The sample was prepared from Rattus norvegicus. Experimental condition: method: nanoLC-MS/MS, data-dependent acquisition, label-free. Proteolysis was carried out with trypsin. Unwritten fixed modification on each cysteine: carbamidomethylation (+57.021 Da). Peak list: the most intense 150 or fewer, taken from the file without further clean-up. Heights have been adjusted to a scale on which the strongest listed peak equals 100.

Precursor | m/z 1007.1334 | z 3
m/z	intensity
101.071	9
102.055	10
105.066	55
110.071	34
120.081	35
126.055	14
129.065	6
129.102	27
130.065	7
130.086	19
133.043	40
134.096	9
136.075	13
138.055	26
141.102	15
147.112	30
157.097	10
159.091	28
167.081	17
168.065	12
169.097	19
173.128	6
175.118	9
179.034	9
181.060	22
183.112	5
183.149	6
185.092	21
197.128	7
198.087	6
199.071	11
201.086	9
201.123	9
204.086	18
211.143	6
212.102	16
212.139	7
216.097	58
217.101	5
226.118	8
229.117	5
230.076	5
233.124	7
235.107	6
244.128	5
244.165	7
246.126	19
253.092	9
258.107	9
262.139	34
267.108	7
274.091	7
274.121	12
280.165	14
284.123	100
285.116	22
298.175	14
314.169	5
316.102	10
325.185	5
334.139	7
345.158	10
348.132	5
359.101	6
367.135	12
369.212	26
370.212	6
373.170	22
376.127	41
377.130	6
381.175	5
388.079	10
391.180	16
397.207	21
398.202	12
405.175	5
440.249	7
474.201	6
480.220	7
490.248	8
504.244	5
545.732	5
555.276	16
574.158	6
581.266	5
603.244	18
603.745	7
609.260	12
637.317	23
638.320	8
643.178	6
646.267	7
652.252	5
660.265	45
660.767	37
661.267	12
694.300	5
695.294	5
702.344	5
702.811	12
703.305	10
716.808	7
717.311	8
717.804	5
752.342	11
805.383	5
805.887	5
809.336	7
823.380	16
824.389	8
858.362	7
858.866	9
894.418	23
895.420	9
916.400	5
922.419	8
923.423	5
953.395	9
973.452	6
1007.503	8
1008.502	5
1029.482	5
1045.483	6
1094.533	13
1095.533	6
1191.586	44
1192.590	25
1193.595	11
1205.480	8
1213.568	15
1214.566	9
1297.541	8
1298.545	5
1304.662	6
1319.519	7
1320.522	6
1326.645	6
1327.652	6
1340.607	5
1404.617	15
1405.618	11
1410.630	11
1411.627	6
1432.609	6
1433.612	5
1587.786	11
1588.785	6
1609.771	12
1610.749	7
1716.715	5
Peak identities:
mz,ion
147.112,y1+
262.139,y2+
391.180,y3+
490.248,y4+
637.317,y5+
752.342,y6+
823.380,y7+
894.418,y8+
1094.533,y10+
1191.586,y11+
1304.662,y12+
1587.786,y15+
216.097,b2+
376.127,b3+
953.395,b8+
545.732,b9++
1205.480,b10+
603.244,b10++
1319.519,b11+
660.265,b11++
1432.609,b12+
716.808,b12++
858.362,b15++
129.102,y1-H2O+
130.086,y1-NH3+
244.128,y2-H2O+
373.170,y3-H2O+
198.087,b2-H2O+
199.071,b2-NH3+
359.101,b3-NH3+
348.132,a3+
1404.617,a12+
258.107,int AAD
280.165,int LPS-H2O
284.123,int PAD
298.175,int LPS
325.185,int NIP
334.139,int ADF
345.158,int CLA
367.135,int HDN
369.212,int PSIA
397.207,int IPAD
405.175,int AADF
440.249,int PSIAA
480.220,int HDNI
555.276,int PSIAAD
101.071,imm(Q)
102.055,imm(E)
110.071,imm(H)
120.081,imm(F)
133.043,imm(C(cam))
217.101,b2+ iso1
370.212,int PSIA iso1
377.130,b3+ iso1
603.745,b10++ iso1
638.320,y5+ iso1
660.767,b11++ iso1
661.267,b11++ iso2
717.311,b12++ iso1
824.389,y7+ iso1
858.866,b15++ iso1
895.420,y8+ iso1
1095.533,y10+ iso1
1192.590,y11+ iso1
1193.595,y11+ iso2
1320.522,b11+ iso1
1405.618,a12+ iso1
1433.612,b12+ iso1
1588.785,y15+ iso1
Candidates, best first: {"SQCLAEIEHDNIPADLPSIAADFVEDK, carrying a sodium ion in place of a proton (+21.982 Da) at an undetermined site": "90%"}
Organism: Rattus norvegicus